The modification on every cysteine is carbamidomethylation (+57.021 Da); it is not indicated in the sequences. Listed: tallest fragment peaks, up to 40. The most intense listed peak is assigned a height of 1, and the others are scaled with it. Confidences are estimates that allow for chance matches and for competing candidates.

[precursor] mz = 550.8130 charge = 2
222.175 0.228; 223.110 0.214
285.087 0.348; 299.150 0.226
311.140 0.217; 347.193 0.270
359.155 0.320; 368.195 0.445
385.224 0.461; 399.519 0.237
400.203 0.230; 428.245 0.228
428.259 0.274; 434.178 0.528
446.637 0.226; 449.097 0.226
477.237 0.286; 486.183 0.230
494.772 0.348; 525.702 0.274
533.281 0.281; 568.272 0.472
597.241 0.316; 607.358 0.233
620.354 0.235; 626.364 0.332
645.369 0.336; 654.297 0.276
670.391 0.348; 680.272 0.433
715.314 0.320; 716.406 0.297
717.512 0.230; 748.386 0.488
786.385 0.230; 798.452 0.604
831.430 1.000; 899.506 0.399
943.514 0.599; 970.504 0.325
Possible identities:
#1 LRDALTQAGR, probability 0.99
Mods: none | Formula: C45H81N17O15 | Error: +1.5 ppm | Explained intensity: 28% | Cleavages seen: 5 of 9 | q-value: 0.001 | Stretches of unproven order: L1-R2, L5-T6, A8-R10
Peak assignments: 368.195 (b3-NH3), 385.224 (b3), 645.369 (y6), 670.391 (b6), 716.406 (y7), 798.452 (b7), 831.430 (y8), 970.504 (y9-NH3)

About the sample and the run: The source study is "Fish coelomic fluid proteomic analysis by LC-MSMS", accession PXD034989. Proteins were proteolysed with trypsin. Instrument of acquisition: timsTOF Pro.